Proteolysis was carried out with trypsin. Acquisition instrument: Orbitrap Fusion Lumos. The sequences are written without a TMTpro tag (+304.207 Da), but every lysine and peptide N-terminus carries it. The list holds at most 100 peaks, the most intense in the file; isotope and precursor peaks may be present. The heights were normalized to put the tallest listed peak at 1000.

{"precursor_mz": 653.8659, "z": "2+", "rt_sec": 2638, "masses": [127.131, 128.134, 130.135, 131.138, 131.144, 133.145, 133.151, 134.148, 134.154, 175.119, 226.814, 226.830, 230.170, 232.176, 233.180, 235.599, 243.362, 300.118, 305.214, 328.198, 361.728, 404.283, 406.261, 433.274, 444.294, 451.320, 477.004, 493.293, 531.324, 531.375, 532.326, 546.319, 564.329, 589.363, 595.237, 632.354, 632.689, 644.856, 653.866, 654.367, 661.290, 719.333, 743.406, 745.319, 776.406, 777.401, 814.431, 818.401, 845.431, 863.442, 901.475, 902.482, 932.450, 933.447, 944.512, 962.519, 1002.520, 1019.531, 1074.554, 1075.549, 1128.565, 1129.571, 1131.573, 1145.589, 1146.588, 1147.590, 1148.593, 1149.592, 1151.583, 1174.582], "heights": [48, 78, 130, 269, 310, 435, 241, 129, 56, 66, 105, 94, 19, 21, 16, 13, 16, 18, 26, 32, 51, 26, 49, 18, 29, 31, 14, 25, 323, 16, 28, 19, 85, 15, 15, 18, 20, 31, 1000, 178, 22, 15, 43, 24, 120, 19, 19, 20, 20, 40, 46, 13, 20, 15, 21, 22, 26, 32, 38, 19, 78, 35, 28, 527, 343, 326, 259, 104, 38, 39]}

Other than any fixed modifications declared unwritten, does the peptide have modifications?
No modifications to list.

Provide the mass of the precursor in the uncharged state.
The m/z less the proton mass (1.00728), all multiplied by 2, is 1305.717 Da.

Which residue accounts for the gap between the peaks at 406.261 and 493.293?
Here the gap is 87.032, a match for serine (S) with its residue mass of 87.032.

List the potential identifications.
TSAPDSVGLR
Match confidence: confident

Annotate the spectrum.
  175.119 y1+
  444.294 y4+
  531.324 y5+
  743.406 y7+
  814.431 y8+
  901.475 y9+
  406.261 b1+
  493.293 b2+
  564.329 b3+
  776.406 b5+
  863.442 b6+
  962.519 b7+
  1019.531 b8+
  328.198 y3-NH3+
  546.319 b3-H2O+
  845.431 b6-H2O+
  644.856 parent-H2O++
  653.866 parent++
  300.118 int. PDS
  305.214 whole tag
  127.131 reporter ion
  128.134 reporter ion
  130.135 reporter ion
  131.138 reporter ion
  131.144 reporter ion
  133.145 reporter ion
  133.151 reporter ion
  134.148 reporter ion
  134.154 reporter ion
  532.326 y5+ 13C
  654.367 parent++ 13C
  902.482 y9+ 13C

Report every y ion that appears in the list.
y1, y4, y5, y7, y8 and y9.